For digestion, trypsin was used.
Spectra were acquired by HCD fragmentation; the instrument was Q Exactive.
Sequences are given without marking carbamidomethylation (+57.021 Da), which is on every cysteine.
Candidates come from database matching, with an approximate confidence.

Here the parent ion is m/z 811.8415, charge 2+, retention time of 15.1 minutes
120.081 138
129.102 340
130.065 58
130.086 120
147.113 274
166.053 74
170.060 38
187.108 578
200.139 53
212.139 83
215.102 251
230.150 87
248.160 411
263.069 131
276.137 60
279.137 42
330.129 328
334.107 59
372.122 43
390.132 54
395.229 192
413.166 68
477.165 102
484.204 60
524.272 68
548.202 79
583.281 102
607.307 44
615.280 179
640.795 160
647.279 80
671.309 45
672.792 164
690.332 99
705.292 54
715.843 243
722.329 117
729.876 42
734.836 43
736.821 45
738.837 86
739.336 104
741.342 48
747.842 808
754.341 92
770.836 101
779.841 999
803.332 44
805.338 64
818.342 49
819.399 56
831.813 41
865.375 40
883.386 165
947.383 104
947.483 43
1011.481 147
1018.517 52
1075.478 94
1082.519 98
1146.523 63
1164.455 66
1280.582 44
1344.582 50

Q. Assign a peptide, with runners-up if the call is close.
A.
* DVDM[Oxidation]AKEM[Oxidation]MEYTK (good)
* DVDM[Oxidation]AKEMM[Oxidation]EYTK (speculative)
Positional isomers that this scan does not fully resolve.

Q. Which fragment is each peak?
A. 147.11 y1 | 248.16 y2 | 671.31 y5 | 818.34 y6 | 947.38 y7 | 1075.48 y8 | 1146.52 y9 | 647.28 y10++ | 215.10 b2 | 330.13 b3 | 477.17 b4 | 548.20 b5 | 805.34 b7 | 129.10 y1-H2O | 130.09 y1-NH3 | 230.15 y2-H2O | 754.34 y6-CH4SO | 883.39 y7-CH4SO | 1011.48 y8-CH4SO | 1082.52 y9-CH4SO | 615.28 y10-CH4SO++ | 1344.58 y11-CH4SO | 413.17 b4-CH4SO | 484.20 b5-CH4SO | 741.34 b7-CH4SO | 187.11 a2 | 779.84 precursor-CH4SO++ | 803.33 precursor-NH3++ | 334.11 internal DM[Oxidation]A

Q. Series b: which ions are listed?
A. b2, b3, b4, b5 and b7.

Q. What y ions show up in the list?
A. y1, y2, y5, y6, y7, y8, y9 and y10.

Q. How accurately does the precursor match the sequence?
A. With a calculated m/z of 811.8410, the error comes to +0.7 ppm.